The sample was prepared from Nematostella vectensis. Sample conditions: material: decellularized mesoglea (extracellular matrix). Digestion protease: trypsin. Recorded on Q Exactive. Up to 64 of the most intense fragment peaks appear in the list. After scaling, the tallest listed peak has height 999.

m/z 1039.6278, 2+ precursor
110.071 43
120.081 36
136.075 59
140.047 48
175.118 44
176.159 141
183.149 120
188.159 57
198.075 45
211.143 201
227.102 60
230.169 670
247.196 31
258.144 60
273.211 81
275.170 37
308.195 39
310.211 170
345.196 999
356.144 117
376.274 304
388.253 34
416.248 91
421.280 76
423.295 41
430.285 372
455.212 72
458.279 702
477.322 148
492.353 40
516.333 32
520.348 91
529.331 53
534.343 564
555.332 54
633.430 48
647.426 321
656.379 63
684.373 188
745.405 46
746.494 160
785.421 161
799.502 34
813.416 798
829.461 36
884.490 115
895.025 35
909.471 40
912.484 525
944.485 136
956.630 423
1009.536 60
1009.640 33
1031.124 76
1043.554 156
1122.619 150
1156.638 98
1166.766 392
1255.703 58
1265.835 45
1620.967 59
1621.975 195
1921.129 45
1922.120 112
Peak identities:
| m/z | ion |
|---|---|
| 376.274 | y1 |
| 477.322 | y2 |
| 534.343 | y3 |
| 647.426 | y4 |
| 746.494 | y5 |
| 956.630 | y7 |
| 1166.766 | y9 |
| 1265.835 | y10 |
| 1620.967 | y13 |
| 345.196 | b1 |
| 458.279 | b2 |
| 555.332 | b3 |
| 684.373 | b4 |
| 813.416 | b5 |
| 912.484 | b6 |
| 1009.536 | b7 |
| 1122.619 | b8 |
| 516.333 | y3-H2O |
| 430.285 | a2 |
| 656.379 | a4 |
| 785.421 | a5 |
| 884.490 | a6 |
| 183.149 | internal LP-CO |
| 211.143 | internal LP |
| 227.102 | internal PE |
| 308.195 | internal PLP |
| 310.211 | internal VPL |
| 356.144 | internal PEE |
| 421.280 | internal PLPL |
| 423.295 | internal LPLV |
| 455.212 | internal PEEV |
| 520.348 | internal PLPLV |
| 633.430 | internal PLPLVI |
| 230.169 | cleaved tag |
Putative peptide: [+229.1629]-DLPEEVPLPLVIGTK[+229.1629] (confidence 99%)
Modifications: a TMT 6/10/11-plex tag on the N-terminus and a TMT 6/10/11-plex tag on K15
Elemental formula: C91[13C]8H166N18[15N]2O27
Explained intensity: 81%
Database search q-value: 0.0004
Protein: DIRP domain-containing protein (NEMVEDRAFT_v1g167874, A7S8Y2)
Protein positions: 162-176
Precursor neutral mass: 2077.241 Da